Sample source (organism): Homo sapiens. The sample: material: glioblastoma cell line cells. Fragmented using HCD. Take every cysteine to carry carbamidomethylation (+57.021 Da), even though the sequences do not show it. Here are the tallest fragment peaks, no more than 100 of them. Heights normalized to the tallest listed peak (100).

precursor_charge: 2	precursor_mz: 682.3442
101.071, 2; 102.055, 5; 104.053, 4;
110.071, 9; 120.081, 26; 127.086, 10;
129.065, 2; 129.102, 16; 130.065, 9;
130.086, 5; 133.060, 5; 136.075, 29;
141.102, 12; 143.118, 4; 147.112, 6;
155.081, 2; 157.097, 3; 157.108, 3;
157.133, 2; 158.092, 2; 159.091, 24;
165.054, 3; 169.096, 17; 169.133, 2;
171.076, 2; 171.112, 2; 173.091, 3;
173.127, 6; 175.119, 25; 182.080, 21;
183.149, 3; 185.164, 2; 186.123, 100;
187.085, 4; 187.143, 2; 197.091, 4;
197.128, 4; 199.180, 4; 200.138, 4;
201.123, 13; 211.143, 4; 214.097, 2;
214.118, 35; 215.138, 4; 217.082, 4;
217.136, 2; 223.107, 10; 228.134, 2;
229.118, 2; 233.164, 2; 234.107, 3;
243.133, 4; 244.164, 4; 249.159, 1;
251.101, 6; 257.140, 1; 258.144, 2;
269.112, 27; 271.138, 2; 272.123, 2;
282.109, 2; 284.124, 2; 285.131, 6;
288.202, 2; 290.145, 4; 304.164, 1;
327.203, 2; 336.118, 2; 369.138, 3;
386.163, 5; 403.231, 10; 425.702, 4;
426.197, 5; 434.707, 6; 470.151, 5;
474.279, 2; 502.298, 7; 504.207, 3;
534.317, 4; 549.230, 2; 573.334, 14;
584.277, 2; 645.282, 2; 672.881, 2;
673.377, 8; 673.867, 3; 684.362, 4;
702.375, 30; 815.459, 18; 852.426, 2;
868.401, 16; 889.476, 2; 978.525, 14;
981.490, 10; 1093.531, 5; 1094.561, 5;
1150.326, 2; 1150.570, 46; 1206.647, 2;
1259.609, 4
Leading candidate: NVGDYIQ[+0.9840]AVLDR
Reliability: 0.99
Mods: deamidation on Q7
Elemental formula: C59H94N16O21
Monoisotopic mass: 1362.6779 Da
Mass error: -3.0 ppm
Matched intensity: 52%
Protein: Glycogen phosphorylase, liver form (PYGL, P06737)
Position in protein: 259-270
Protein's organism: Homo sapiens
Neutral mass: 1362.674 Da
Annotated peaks:
| m/z | ion |
|---|---|
| 129.102 | int(VG-CO) |
| 136.075 | imm Y |
| 143.118 | int(AV-CO) |
| 157.097 | int(VG) |
| 157.108 | y1-H2O |
| 158.092 | y1-NH3 |
| 171.112 | int(AV) |
| 175.119 | y1 |
| 186.123 | a2 |
| 197.091 | b2-NH3 |
| 201.123 | int(LD-CO) |
| 214.118 | b2 |
| 215.138 | int(IQ[+0.9840]-CO) |
| 229.118 | int(LD) |
| 243.133 | int(IQ[+0.9840]) |
| 271.138 | b3 |
| 272.123 | int(VGD) |
| 290.145 | y2 |
| 336.118 | int(GDY) |
| 369.138 | b4-NH3 |
| 386.163 | b4 |
| 403.231 | y3 |
| 502.298 | y4 |
| 549.230 | b5 |
| 573.334 | y5 |
| 645.282 | b6-NH3 |
| 684.362 | y6-H2O |
| 702.375 | y6 |
| 815.459 | y7 |
| 978.525 | y8 |
| 1150.570 | y10 |